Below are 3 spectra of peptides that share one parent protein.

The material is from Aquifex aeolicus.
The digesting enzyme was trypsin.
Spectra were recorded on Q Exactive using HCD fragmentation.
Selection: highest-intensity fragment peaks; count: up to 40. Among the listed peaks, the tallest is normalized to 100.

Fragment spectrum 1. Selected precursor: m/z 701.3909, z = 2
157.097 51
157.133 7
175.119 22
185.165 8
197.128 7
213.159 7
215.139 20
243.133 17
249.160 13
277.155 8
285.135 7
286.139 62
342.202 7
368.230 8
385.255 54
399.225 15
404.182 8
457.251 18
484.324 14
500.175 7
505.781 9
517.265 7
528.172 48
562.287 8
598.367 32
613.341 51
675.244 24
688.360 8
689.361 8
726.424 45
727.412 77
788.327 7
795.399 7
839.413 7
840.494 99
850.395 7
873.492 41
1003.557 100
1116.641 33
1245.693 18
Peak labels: b2 (157.097), y1 (175.119), VP internal (197.128), EL-CO internal (215.139), EL internal (243.133), LY-CO internal (249.160), LY internal (277.155), b3 (286.139), VEL internal (342.202), y3-NH3 (368.230), y3 (385.255), b4 (399.225), y4 (484.324), b5 (562.287), y5 (598.367), y6 (727.412), y7 (840.494), y8 (1003.557), y9 (1116.641), y10 (1245.693)
Peptide candidates:
- GVELYLENVPLR, high

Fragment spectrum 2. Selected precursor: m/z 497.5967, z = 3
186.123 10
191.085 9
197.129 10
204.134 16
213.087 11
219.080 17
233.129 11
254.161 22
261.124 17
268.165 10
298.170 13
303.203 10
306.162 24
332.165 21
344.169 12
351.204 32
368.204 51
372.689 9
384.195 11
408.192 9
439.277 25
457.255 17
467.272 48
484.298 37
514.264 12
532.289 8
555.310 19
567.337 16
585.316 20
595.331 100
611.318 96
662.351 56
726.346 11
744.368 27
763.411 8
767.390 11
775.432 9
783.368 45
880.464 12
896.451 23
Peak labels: y2-H2O (186.123), y2 (204.134), DP internal (213.087), PY-CO internal (233.129), b2 (254.161), PY internal (261.124), b5++ (298.170), y5++ (306.162), y3 (351.204), b3 (368.204), PYF internal (408.192), a4 (439.277), b4 (467.272), y4 (514.264), a5 (567.337), b5 (595.331), y5 (611.318), y6 (726.346), y7 (783.368), b8 (880.464), y8 (896.451)
Peptide candidates:
- RPNVQIGDPYFGK, high

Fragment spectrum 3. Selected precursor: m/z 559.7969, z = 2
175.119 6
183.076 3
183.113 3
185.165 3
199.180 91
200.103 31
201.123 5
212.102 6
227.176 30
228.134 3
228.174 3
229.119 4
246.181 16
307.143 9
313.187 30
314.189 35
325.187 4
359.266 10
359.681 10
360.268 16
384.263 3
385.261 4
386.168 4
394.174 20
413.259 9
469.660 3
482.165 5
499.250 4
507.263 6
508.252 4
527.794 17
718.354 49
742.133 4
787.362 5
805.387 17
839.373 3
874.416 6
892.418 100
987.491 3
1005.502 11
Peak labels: LS-H2O internal (183.113), a2 (199.180), LS internal (201.123), PN internal (212.102), b2 (227.176), NI internal (228.134), y2 (307.143), PNI internal (325.187), y6++ (359.681), SSPN internal (386.168), y3 (394.174), y4 (507.263), y6 (718.354), y7 (805.387), y8-H2O (874.416), y8 (892.418), y9-H2O (987.491), y9 (1005.502)
Peptide candidates:
- LLSSPNISC[Carbamidomethyl]K, high

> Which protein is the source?
Phosphoribosylformylglycinamidine synthase subunit PurL (purL, O67691).

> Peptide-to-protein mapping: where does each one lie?
RPNVQIGDPYFGK (228-240), GVELYLENVPLR (280-291), LLSSPNISCK (401-410).

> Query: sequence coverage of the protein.
35 of 745 residues; coverage 5%.